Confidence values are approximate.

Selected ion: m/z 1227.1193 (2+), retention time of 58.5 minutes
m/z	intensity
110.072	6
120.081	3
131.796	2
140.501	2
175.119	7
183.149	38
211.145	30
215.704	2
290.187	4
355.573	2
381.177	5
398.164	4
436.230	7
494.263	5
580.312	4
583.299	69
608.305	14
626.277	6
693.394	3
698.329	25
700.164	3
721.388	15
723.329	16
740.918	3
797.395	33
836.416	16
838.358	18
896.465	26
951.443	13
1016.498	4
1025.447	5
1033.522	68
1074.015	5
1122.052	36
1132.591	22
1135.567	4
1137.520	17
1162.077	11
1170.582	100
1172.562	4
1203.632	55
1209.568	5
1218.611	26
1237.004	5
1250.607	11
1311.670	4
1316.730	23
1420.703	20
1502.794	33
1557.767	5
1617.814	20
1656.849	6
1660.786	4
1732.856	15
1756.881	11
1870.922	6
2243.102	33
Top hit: LPPGENIDDWIAVHVVDFFNR 99%
Monoisotopic mass: 2452.2175 Da; Mass error: +2.6 ppm; Measured neutral mass: 2452.224 Da; Stretches of unproven order: P3-E5, F19-N20
Peak identities:
110.072	6	imm H
120.081	3	imm F
131.796	2	n/a
140.501	2	n/a
175.119	7	y(1)
183.149	38	a(2)
211.145	30	b(2)
215.704	2	n/a
290.187	4	b(3)-H2O
355.573	2	n/a
381.177	5	internal PPGE
398.164	4	n/a
436.230	7	y(3)
494.263	5	b(5)
580.312	4	a(6)
583.299	69	y(4)
608.305	14	b(6)
626.277	6	internal PGENID
693.394	3	a(7)
698.329	25	y(5)
700.164	3	n/a
721.388	15	b(7)
723.329	16	n/a
740.918	3	n/a
797.395	33	y(6)
836.416	16	b(8)
838.358	18	n/a
896.465	26	y(7)
951.443	13	b(9)
1016.498	4	y(8)-NH3
1025.447	5	n/a
1033.522	68	y(8)
1074.015	5	n/a
1122.052	36	y(19)^2
1132.591	22	y(9)
1135.567	4	n/a
1137.520	17	b(10)
1162.077	11	y(20)-NH3^2
1170.582	100	y(20)^2
1172.562	4	n/a
1203.632	55	y(10)
1209.568	5	n/a
1218.611	26	parent-NH3^2
1237.004	5	n/a
1250.607	11	b(11)
1311.670	4	n/a
1316.730	23	y(11)
1420.703	20	b(13)
1502.794	33	y(12)
1557.767	5	b(14)
1617.814	20	y(13)
1656.849	6	b(15)
1660.786	4	n/a
1732.856	15	y(14)
1756.881	11	n/a
1870.922	6	b(17)
2243.102	33	y(19)

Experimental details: Sampled organism(s): Homo sapiens. Protein digestion was performed with trypsin. Tandem mass spectra were obtained by HCD.